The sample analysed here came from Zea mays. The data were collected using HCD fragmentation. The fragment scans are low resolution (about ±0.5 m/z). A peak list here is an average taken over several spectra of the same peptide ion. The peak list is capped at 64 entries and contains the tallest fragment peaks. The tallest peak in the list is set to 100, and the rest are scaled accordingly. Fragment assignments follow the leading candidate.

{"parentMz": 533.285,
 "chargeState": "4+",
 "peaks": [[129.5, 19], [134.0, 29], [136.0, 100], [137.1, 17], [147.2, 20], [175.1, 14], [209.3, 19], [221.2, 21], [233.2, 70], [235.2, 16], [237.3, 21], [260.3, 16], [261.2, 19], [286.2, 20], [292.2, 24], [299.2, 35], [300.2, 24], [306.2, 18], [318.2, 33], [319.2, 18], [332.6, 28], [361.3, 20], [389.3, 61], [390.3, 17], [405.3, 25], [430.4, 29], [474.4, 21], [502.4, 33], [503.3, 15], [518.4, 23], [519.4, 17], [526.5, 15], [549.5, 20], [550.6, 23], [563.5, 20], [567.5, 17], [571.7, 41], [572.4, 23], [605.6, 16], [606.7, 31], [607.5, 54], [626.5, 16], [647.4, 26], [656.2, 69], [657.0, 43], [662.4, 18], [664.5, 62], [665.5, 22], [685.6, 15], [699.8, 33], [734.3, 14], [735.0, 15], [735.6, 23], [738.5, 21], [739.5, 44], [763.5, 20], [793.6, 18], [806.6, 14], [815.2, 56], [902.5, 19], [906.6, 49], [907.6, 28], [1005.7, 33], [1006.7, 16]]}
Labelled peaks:
Imm-Y 136.0
y1 147.2
a2 233.2
y2 260.3
b2 261.2
b3 318.2
a4 361.3
b4 389.3
b4 iso1 390.3
y4 430.4
a5 474.4
b5 502.4
b5 iso1 503.3
b11²⁺ 563.5
y5 567.5
y10²⁺ 571.7
y11²⁺ 607.5
y12²⁺ 656.2
b6 662.4
y6 664.5
y6 iso1 665.5
y13²⁺ 699.8
y14²⁺ 735.0
y7 793.6
y15²⁺ 815.2
y8 906.6
y8 iso1 907.6
y9 1005.7
y9 iso1 1006.7
Proposed peptides: {"PYGAIC(cam)ASPAHVLEPHGLLK": "99%"}
Formula: C97H152N26O26S; Matched intensity: 57%; Backbone bonds with an ion: 17 of 19; Stretches of unproven order: P1-Y2, G17-L18